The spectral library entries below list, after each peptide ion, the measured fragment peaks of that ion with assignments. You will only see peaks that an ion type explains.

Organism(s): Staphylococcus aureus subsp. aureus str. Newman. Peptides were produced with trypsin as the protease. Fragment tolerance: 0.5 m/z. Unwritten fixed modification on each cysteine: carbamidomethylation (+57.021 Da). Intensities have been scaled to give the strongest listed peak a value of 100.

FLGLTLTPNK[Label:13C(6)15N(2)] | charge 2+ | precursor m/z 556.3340
233.12 | 24 a2
261.16 | 17 b2
318.17 | 14 b3
366.27 | 15 y3
403.30 | 17 a4
431.25 | 12 b4
467.31 | 26 y4
514.40 | 6 b5-H2O
532.30 | 11 b5
547.27 | 46 parent-H2O 2+
580.43 | 15 y5
617.52 | 3 a6
627.51 | 16 b6-H2O
645.42 | 13 b6
681.50 | 54 y6
746.53 | 8 b7
794.64 | 7 y7
833.62 | 8 y8-H2O
851.60 | 100 y8
964.77 | 3 y9
Certainty: very high, 99%

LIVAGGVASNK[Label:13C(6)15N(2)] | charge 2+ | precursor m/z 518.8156
199.15 | 20 a2
227.18 | 25 b2
326.21 | 14 b3
369.28 | 5 a4
397.24 | 14 b4
405.65 | 20 y9 2+
427.43 | 7 y4
454.46 | 55 b5
509.61 | 37 parent-H2O 2+
583.45 | 10 y6
610.47 | 7 b7
640.47 | 47 y7
681.59 | 7 b8
711.51 | 49 y8
810.58 | 100 y9
Certainty: very high, 99%

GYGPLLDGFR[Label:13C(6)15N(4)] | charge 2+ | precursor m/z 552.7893
193.05 | 9 a2
221.07 | 4 b2
278.13 | 6 b3
389.24 | 12 y3
414.20 | 47 y7 2+
442.73 | 100 y8 2+
460.37 | 3 a5
488.24 | 10 b5
504.27 | 42 y4
524.32 | 5 y9 2+
543.76 | 69 parent-H2O 2+
573.36 | 6 a6
583.44 | 5 b6-H2O
601.34 | 24 b6
617.35 | 28 y5
698.42 | 3 b7-H2O
716.48 | 6 b7
730.50 | 7 y6
827.50 | 18 y7
884.57 | 49 y8
920.54 | 2 b9
Certainty: very high, 99%

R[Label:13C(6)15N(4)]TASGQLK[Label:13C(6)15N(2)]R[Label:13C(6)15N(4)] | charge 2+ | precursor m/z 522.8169
167.08 | 2 y1-H2O
185.05 | 9 y1
250.20 | 2 b2-H2O
409.25 | 2 b4-NH3
439.76 | 4 y8 2+
513.82 | 100 parent-H2O 2+
611.39 | 2 b6
696.46 | 4 a7
724.49 | 8 b7
725.36 | 2 b7 iso1
777.51 | 6 y7
842.61 | 7 b8-H2O
860.51 | 53 b8
861.48 | 10 b8 iso1
878.64 | 10 y8
879.70 | 4 y8 iso1
Certainty: very high, 99%